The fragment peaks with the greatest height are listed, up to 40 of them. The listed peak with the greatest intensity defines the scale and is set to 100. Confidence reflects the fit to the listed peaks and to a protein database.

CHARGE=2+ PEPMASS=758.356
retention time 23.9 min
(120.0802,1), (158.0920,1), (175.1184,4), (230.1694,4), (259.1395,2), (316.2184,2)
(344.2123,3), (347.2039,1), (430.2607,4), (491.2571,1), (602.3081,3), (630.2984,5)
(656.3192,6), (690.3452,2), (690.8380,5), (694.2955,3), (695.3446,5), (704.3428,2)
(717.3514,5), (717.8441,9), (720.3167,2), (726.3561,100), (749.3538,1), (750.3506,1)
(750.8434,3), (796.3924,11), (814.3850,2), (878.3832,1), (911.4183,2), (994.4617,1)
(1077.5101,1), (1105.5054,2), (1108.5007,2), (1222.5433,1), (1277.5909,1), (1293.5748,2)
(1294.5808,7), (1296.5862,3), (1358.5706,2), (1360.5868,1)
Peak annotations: 175.1184 is y1, 347.2039 is y3, 491.2571 is y5, 695.3446 is y7, 796.3924 is y8, 911.4183 is y9, 344.2123 is b1, 720.3167 is b4, 878.3832 is b6, 158.0920 is y1-NH3, 259.1395 is y2-NH3, 994.4617 is y10-CH4SO, 1108.5007 is y11-CH4SO, 656.3192 is b4-CH4SO, 814.3850 is b6-CH4SO, 1105.5054 is b9-CH4SO, 1222.5433 is b10-H2O, 1277.5909 is b11-CH4SO, 316.2184 is a1, 430.2607 is a2, 726.3561 is p-CH4SO++, 749.3538 is p-H2O++, 120.0802 is F immonium, 230.1694 is tag ion
First choice: [TMT6plex]-NNM[Oxidation]DTGFGSATR
Est. probability: 99%
PTMs: a TMT 6/10/11-plex tag on the N-terminus and oxidation on M3
Formula: C58[13C]4H99N18[15N]O23S
Bonds covered: 8 of 11
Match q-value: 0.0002
Organism: Felis catus
Observed mass: 1514.697 Da
Order taken from the database: N2-M3, G8-S9, A10-T11

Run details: The biological material was derived from Felis catus. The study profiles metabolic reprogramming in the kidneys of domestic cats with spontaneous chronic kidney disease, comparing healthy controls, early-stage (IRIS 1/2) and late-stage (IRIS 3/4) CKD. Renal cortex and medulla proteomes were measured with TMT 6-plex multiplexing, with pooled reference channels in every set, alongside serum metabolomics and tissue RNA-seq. Sample conditions: material: kidney cortex. Peptides were produced with trypsin as the protease. Instrument for these spectra: Orbitrap Fusion Lumos.